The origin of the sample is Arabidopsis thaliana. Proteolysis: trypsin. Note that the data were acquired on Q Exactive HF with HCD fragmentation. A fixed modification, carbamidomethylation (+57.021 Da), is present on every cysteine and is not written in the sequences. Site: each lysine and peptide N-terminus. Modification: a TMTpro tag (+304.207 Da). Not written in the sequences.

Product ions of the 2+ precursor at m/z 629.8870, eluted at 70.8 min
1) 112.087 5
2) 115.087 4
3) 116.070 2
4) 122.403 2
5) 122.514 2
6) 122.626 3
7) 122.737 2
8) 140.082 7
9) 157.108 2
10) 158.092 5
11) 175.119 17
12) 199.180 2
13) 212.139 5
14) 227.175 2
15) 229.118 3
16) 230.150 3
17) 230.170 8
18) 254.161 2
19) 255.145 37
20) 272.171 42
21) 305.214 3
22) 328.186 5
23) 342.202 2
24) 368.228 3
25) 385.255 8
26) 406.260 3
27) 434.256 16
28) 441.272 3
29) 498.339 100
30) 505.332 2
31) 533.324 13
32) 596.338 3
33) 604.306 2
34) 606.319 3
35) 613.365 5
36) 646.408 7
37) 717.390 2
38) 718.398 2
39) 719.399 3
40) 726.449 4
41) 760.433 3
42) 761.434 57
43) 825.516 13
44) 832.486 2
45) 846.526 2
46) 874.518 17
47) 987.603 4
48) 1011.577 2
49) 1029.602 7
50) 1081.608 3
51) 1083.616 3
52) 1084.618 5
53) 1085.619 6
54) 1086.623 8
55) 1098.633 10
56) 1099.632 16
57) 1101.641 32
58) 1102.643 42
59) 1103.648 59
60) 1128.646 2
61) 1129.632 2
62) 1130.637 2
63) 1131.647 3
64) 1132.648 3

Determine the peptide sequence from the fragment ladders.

Precursor (2+) at m/z 629.8870: neutral mass 1257.759 Da.

The y series is read from the C-terminus and starts from water plus a proton (19.018):
y1 175.119: +156.101 = R
y2 272.171: +97.052 = P
y3 385.255: +113.084 = L/I
y4 498.339: +113.084 = L/I
y5 613.365: +115.026 = D
y6 726.449: +113.084 = L/I
y7 825.516: +99.067 = V
Remaining mass between the last y ion and MH+: 433.25 = E with the terminal +304.21

b series, N-terminal end first, starting from the mass of a proton (1.007):
b1 434.256: +433.249 = E with the terminal +304.21
b2 533.324: +99.068 = V
b3 646.408: +113.084 = L/I
b4 761.434: +115.026 = D
b5 874.518: +113.084 = L/I
b6 987.603: +113.085 = L/I
Going from the last b ion to the whole peptide (MH+ minus water): 253.15 = possibly P + R (order not shown)

The peptide matched here is EVIDIIPR; its mass is calculated as 1257.762 Da. The steps do not tell L from I, so the letters chosen there are not shown by the ladders.

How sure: 0.99
Peak identities: 112.087 R-NH3 immonium; 157.108 y1-H2O; 158.092 y1-NH3; 175.119 y1; 199.180 int(II-CO); 227.175 int(II); 229.118 int(ID); 254.161 y2-H2O; 255.145 y2-NH3; 272.171 y2; 305.214 whole tag; 328.186 int(VID); 342.202 int(IDI); 368.228 y3-NH3; 385.255 y3; 406.260 a1; 434.256 b1; 441.272 int(VIDI); 498.339 y4; 505.332 a2; 533.324 b2; 596.338 y5-NH3; 613.365 y5; 646.408 b3; 726.449 y6; 761.434 b4; 825.516 y7; 846.526 a5; 874.518 b5; 987.603 b6